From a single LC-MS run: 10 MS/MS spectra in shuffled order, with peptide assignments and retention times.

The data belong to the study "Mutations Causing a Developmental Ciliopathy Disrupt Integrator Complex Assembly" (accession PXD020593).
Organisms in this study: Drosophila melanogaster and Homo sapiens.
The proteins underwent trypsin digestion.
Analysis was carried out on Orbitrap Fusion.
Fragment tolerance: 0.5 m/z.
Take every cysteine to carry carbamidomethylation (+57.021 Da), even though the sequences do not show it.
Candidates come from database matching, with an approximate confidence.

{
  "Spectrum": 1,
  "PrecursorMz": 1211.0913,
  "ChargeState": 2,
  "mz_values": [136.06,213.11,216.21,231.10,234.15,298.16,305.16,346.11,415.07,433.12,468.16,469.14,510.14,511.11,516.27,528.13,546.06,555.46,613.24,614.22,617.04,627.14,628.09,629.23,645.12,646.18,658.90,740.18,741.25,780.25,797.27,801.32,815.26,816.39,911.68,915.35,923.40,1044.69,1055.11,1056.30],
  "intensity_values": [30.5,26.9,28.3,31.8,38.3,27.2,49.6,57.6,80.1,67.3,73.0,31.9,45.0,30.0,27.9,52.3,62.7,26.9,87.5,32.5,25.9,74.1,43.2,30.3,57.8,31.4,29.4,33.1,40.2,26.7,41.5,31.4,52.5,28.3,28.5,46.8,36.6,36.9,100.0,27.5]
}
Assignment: TEDSIVLGIGTYEQNGYIYASK, confident
Assignments:
mz,ion
415.07,b4-H2O
468.16,y4
433.12,b4
546.06,b5
645.12,b6
346.11,b3
815.26,b8
528.13,b5-H2O
305.16,y3
915.35,y8
797.27,b8-H2O
234.15,y2
231.10,b2
646.18,b6 isotope
801.32,y7
136.06,Y immonium
216.21,y2-H2O
816.39,b8 isotope
213.11,b2-H2O
RT (min): 29.8

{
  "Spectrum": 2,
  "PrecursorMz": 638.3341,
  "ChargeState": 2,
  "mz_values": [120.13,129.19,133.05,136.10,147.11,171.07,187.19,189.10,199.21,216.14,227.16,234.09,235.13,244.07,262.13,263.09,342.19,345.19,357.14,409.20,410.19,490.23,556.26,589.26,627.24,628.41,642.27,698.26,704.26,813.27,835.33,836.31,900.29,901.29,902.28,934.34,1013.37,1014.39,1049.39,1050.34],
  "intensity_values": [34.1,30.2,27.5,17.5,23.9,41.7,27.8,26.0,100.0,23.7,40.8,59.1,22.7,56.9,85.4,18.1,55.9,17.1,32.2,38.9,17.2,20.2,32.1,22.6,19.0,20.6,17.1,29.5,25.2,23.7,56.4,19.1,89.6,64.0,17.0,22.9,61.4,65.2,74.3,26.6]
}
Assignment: LLDVMDVNTQK, confident
Assignments:
mz,ion
199.21,a2
900.29,b8
1049.39,y9
901.29,b8 isotope
835.33,y7
342.19,b3
227.16,b2
1050.34,y9 isotope
704.26,y6
147.11,y1
934.34,y8
589.26,y5
490.23,y4
836.31,y7 isotope
RT (min): 22.6

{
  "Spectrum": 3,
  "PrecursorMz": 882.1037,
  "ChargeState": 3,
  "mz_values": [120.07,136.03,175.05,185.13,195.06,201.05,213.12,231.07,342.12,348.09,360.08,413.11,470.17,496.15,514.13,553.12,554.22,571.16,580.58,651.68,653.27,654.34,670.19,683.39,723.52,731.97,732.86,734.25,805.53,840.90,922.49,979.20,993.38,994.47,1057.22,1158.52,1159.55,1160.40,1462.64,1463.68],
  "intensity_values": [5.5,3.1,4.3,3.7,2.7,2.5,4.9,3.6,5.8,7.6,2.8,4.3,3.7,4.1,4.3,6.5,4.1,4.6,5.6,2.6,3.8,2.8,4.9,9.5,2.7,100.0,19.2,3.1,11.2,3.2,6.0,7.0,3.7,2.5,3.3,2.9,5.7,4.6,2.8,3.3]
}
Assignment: ETEATGVLYAFPPCDFSTELLKR, confident
Assignments:
mz,ion
731.97,y12^2+
805.53,y13^2+ or y21^3+
683.39,y11^2+
979.20,y16^2+
922.49,y15^2+
342.12,b3-H2O
120.07,F immonium
213.12,b2-H2O
571.16,b6-H2O
514.13,b5-H2O
175.05,y1
413.11,b4-H2O
653.27,y16^3+
993.38,y8
231.07,b2
1057.22,y18^2+
840.90,y14^2+
136.03,Y immonium
360.08,b3
1462.64,y12
994.47,y8 isotope
RT (min): 32.0

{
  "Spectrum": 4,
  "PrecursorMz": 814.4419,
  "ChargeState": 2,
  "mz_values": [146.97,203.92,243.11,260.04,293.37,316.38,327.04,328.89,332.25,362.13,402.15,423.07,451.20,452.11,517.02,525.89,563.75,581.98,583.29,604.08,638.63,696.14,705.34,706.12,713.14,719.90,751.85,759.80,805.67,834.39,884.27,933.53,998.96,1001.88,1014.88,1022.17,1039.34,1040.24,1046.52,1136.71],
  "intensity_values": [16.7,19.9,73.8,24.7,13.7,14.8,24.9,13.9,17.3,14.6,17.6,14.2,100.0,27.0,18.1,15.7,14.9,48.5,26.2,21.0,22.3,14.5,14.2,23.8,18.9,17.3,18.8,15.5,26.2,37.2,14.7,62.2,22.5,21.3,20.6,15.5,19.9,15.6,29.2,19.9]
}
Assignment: (-17.03)-QPIEMLVEFVGAALK, confident
Assignments:
mz,ion
451.20,b4
243.11,y2-NH3
933.53,y9
581.98,b5
834.39,y8
1046.52,y10
452.11,b4 isotope
805.67,parent-H2O^2+
260.04,y2
402.15,y4
146.97,y1
705.34,y7
423.07,a4
RT (min): 46.5

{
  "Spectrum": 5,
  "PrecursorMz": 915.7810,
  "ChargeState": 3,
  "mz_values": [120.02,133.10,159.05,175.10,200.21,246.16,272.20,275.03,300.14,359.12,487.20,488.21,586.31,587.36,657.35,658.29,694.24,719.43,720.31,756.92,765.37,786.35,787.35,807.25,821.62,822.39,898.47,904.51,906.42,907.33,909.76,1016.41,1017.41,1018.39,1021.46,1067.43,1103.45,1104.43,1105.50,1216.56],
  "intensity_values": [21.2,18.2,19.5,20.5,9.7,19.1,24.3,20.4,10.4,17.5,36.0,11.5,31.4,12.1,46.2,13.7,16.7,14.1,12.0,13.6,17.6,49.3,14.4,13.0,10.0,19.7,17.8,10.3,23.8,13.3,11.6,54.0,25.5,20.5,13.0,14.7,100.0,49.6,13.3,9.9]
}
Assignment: WIQEHLVDSFCNLSTEEAVQLAR, confident
Assignments:
mz,ion
1103.45,y10
1016.41,y9
1104.43,y10 isotope
786.35,y7
657.35,y6
487.20,y4
586.31,y5
1017.41,y9 isotope
906.42,b7
120.02,F immonium
175.10,y1
822.39,b13^2+
159.05,W immonium
246.16,y2
898.47,y8-NH3
765.37,b12^2+
359.12,y3
694.24,b5
787.35,y7 isotope
658.29,y6 isotope
907.33,b7 isotope
807.25,b6
1021.46,b8
587.36,y5 isotope
909.76,parent-H2O^3+
488.21,y4 isotope
300.14,b2
1216.56,y11
RT (min): 31.1

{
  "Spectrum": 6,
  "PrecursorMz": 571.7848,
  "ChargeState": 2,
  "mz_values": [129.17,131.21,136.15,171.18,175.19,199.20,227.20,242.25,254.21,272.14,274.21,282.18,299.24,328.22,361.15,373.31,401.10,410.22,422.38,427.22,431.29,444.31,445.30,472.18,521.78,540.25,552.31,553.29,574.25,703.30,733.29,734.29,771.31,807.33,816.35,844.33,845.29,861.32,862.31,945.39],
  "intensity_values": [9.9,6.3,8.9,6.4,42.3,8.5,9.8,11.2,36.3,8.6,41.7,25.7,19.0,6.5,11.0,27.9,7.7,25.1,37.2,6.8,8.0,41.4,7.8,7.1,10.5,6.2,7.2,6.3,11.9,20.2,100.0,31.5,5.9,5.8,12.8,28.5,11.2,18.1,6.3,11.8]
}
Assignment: (-17.03)-QGIQCEAVVR, confident
Assignments:
mz,ion
733.29,y6
175.19,y1
274.21,y2
444.31,y4
422.38,y7-H2O^2+
254.21,a3
734.29,y6 isotope
844.33,y7-NH3
373.31,y3
282.18,b3
410.22,b4
861.32,y7
845.29,y7-NH3 isotope
431.29,y7^2+
445.30,y4 isotope
552.31,b5-H2O
427.22,y4-NH3
862.31,y7 isotope
RT (min): 20.2

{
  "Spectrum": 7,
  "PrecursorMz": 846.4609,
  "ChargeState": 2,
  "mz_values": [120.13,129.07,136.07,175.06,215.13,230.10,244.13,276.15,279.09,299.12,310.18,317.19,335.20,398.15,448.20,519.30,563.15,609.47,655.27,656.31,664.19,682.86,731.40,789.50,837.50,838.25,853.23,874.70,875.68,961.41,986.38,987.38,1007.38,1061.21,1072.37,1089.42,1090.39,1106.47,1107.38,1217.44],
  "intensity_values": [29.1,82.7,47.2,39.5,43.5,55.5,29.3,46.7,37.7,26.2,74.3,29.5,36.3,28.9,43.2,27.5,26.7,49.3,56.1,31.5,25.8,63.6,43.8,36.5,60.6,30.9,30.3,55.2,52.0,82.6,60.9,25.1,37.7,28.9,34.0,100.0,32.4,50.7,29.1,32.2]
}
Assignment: LTIFKQDGLIDCIR, confident
Assignments:
mz,ion
1089.42,y9
961.41,y8
310.18,b3-H2O
682.86,y11^2+
837.50,parent-H2O^2+
609.47,y10^2+
731.40,b6
215.13,b2
448.20,y3
175.06,y1
789.50,y6
1090.39,y9 isotope
1217.44,y10
120.13,F immonium
563.15,y4
RT (min): 25.6

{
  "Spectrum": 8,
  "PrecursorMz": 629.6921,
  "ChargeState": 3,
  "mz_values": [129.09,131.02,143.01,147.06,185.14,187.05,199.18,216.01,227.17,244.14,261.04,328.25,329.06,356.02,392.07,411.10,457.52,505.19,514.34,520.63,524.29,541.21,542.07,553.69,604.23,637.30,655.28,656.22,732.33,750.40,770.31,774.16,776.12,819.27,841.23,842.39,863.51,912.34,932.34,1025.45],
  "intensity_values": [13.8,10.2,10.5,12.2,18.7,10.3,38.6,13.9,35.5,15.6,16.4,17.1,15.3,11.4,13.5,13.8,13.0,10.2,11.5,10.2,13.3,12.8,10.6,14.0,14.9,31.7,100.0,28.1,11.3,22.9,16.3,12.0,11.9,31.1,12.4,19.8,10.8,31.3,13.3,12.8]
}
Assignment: SAITEGLIGILSQVLMNK, confident
Assignments:
mz,ion
819.27,y7
842.39,b9
261.04,y2
604.23,y5
129.09,y1-H2O
392.07,y3
932.34,y8
541.21,b6-H2O
147.06,y1
514.34,y9-H2O^2+
732.33,y6
505.19,y4
131.02,a2 or y2^2+
RT (min): 43.7

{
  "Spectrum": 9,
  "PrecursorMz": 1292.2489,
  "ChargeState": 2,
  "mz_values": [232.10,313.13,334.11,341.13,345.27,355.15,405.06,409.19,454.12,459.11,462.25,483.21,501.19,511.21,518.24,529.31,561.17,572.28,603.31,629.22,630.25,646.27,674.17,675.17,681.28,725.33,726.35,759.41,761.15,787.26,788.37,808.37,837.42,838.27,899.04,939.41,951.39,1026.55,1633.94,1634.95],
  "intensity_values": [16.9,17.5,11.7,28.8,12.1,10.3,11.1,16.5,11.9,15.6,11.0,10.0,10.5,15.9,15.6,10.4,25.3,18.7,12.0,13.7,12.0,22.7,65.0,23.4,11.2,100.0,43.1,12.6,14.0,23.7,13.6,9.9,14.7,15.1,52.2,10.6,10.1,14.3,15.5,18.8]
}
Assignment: AIGVLGYIYPTPIQASTIPVALLGR, confident
Assignments:
mz,ion
725.33,y7
674.17,b7
899.04,y17^2+
726.35,y7 isotope
341.13,b4
787.26,b8
675.17,b7 isotope
646.27,a7
1634.95,y16 isotope
313.13,a4
232.10,y2
511.21,b6
1633.94,y16
838.27,y8
1026.55,y10
788.37,b8 isotope
759.41,a8
345.27,y3
454.12,b5
939.41,y9
529.31,y5
483.21,a6
808.37,y16-H2O^2+
RT (min): 40.3

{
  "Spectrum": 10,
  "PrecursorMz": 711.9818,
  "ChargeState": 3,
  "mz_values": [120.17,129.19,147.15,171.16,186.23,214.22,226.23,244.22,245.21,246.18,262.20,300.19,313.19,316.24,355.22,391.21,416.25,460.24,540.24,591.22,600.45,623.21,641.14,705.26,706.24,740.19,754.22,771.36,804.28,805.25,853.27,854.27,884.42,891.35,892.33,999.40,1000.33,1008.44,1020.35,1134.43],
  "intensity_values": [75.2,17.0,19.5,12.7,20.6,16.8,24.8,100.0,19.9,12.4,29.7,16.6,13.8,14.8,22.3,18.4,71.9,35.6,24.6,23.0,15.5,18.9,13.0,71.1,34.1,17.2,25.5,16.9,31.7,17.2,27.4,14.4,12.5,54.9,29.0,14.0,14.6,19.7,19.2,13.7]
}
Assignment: IGEYCMVFNESVNMSEPK, confident
Assignments:
mz,ion
244.22,y2
120.17,F immonium
705.26,y6
891.35,y8
460.24,y4
706.24,y6 isotope
804.28,y7
892.33,y8 isotope
853.27,b7
754.22,b6
591.22,y5
355.22,y3-H2O
147.15,y1
1020.35,y9
623.21,b5
805.25,y7 isotope
300.19,b3
1000.33,b8
854.27,b7 isotope
1134.43,y10
641.14,y11^2+
171.16,b2
RT (min): 27.2